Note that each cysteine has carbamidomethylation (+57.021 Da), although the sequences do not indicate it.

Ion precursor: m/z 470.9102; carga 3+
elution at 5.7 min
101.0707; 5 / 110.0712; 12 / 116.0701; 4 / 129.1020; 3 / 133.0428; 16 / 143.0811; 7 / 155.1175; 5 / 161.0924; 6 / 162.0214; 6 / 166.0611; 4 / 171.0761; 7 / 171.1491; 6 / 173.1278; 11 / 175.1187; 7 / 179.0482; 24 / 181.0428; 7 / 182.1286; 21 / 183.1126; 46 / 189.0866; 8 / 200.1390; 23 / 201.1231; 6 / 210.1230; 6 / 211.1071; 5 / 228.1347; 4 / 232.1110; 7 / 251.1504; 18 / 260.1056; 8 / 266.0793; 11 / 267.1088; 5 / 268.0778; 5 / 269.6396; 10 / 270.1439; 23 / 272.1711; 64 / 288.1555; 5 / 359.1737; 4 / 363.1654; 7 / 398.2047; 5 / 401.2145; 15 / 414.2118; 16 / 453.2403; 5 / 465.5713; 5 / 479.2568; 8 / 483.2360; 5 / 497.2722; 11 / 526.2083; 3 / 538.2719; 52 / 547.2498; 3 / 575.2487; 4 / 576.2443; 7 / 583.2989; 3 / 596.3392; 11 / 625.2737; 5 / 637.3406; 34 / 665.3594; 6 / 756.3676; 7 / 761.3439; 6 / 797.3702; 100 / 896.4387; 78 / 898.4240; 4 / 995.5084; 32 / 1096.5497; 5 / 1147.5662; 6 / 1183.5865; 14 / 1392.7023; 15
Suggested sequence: QVSTVVCVHEPR 99%
Formula: C59H99N19O19S; Monoisotopic mass: 1409.7085 Da; Mass error: +0.2 ppm; Bond coverage: 10 of 11; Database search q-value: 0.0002; Measured neutral mass: 1409.709 Da
Peak identities:
a1 101.07
immonium H 110.07
immonium C(cam) 133.04
int(ST-CO) 161.09
int(ST-H2O) 171.08
int(TV-CO) 173.13
y1 175.12
int(TV-H2O) 183.11
int(ST) 189.09
a2 200.14
int(TV) 201.12
b2-H2O 210.12
b2-NH3 211.11
b2 228.13
int(VC-CO) 232.11
int(VC) 260.11
int(HE) 267.11
y4(2+) 269.64
int(VST-H2O) 270.14
y2 272.17
int(VST) 288.16
int(VVC) 359.17
b4-H2O 398.20
y3 401.21
b5-H2O 497.27
int(CVHE) 526.21
y4 538.27
b6-H2O 596.34
y5 637.34
b7-H2O 756.37
y6 797.37
y7 896.44
y8 995.51
y9 1096.55
y10 1183.59

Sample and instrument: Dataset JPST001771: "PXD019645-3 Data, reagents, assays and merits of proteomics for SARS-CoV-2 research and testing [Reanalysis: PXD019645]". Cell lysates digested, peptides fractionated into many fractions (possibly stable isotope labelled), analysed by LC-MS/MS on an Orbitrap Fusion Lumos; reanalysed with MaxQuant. Sample details: material: cells. Digest: trypsin. Mass spectrometer used: Orbitrap Fusion Lumos.